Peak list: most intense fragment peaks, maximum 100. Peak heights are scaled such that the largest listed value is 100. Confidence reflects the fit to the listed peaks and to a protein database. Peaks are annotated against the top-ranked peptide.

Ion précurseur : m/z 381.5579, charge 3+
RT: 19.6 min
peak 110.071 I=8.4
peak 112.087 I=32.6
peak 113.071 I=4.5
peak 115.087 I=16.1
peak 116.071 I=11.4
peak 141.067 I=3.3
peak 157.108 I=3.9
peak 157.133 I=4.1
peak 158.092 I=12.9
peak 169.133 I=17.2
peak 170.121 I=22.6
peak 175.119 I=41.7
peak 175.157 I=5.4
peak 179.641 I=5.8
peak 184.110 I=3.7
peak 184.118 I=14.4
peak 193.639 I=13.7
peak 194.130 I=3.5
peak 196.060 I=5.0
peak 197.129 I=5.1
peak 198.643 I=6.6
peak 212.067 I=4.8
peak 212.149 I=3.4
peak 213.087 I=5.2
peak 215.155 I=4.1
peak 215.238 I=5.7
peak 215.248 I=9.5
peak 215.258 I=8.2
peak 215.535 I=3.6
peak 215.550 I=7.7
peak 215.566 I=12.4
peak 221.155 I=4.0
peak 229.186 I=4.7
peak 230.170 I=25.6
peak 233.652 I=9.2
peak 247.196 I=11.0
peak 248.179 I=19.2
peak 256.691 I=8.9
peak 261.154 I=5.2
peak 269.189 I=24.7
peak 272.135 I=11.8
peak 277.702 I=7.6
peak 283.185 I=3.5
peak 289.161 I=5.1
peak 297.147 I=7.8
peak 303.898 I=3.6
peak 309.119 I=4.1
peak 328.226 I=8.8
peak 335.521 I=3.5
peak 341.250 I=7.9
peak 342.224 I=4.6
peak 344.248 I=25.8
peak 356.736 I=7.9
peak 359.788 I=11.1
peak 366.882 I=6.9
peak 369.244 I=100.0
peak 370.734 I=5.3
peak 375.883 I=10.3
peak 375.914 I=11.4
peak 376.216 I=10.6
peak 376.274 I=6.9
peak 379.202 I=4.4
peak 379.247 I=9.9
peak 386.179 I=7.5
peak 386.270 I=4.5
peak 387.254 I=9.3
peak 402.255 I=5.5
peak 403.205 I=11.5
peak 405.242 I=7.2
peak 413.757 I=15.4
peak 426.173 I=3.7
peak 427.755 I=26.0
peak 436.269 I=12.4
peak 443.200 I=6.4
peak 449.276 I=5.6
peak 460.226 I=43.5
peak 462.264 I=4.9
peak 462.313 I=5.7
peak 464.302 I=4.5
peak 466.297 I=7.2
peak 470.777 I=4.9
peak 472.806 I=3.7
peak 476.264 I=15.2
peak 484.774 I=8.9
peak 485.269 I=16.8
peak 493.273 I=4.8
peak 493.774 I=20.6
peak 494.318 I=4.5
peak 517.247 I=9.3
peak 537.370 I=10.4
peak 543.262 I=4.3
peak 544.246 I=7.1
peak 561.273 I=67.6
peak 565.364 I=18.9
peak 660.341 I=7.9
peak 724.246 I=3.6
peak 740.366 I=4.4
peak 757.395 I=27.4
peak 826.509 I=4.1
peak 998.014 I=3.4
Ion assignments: 175.119 = y1, 289.161 = y2, 403.205 = y3, 460.226 = y4, 561.273 = y5, 660.341 = y6, 757.395 = y7, 379.202 = y7 2+, 386.270 = b1, 193.639 = b1 2+, 342.224 = b4 2+, 370.734 = b5 2+, 427.755 = b6 2+, 484.774 = b7 2+, 157.108 = y1-H2O, 158.092 = y1-NH3, 272.135 = y2-NH3, 386.179 = y3-NH3, 443.200 = y4-NH3, 543.262 = y5-H2O, 544.246 = y5-NH3, 740.366 = y7-NH3, 466.297 = b2-NH3, 233.652 = b2-NH3 2+, 565.364 = b3-NH3, 283.185 = b3-NH3 2+, 476.264 = b7-NH3 2+, 375.883 = p-NH3 3+, 112.087 = R-NH3 immonium, 230.170 = whole tag, 376.216 = p-NH3 3+ isotope
Sequences that fit:
1. [TMT6plex]-RPVTGNNR [0.99]
Molecular formula: C44[13C]4H84N17[15N]O14 | Calculated monoisotopic mass: 1141.6519 Da | Error: -0.0 ppm | Matched intensity: 41% | Cleavages seen: 7 of 7 | Order not shown by the fragments: none

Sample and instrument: Proteins were subjected to digestion with trypsin.